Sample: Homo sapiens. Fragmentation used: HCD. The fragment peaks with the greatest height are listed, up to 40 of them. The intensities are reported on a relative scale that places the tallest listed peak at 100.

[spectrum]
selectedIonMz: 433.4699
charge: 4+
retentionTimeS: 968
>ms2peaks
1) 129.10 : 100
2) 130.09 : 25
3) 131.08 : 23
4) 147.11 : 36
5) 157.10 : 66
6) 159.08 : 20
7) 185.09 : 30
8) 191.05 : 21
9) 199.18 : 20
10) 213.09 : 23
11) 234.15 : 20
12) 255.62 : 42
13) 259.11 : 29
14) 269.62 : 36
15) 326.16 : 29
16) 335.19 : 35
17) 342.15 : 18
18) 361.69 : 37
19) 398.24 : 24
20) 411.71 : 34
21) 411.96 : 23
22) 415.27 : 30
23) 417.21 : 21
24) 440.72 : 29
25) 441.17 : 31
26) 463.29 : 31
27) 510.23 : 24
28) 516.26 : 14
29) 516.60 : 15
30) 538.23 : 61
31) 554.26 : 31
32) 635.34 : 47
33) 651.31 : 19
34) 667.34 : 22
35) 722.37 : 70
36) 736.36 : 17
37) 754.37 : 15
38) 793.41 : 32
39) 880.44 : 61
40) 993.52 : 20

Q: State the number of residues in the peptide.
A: Its length is 17 residues.

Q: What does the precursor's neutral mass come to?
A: The expression (m/z − 1.00728) × 4 evaluates to 1729.850 Da.

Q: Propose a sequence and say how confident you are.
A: SPDSTHLLSASGDKTSK, 0.99

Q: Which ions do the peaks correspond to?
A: 129.10 y(1)-H2O, 130.09 y(1)-NH3, 131.08 internal SA-CO, 147.11 y(1), 157.10 a(2), 159.08 internal SA, 185.09 b(2), 213.09 internal PD, 234.15 y(2), 335.19 y(3), 361.69 y(7)++, 411.71 y(16)++++, 411.96 y(16)++++ iso1, 417.21 b(8)-H2O++, 440.72 y(9)++, 441.17 internal DSTH, 463.29 y(4), 516.26 y(15)+++, 516.60 y(15)+++ iso1, 538.23 internal PDSTH, 635.34 y(6), 651.31 internal PDSTHL, 722.37 y(7), 793.41 y(8), 880.44 y(9), 993.52 y(10)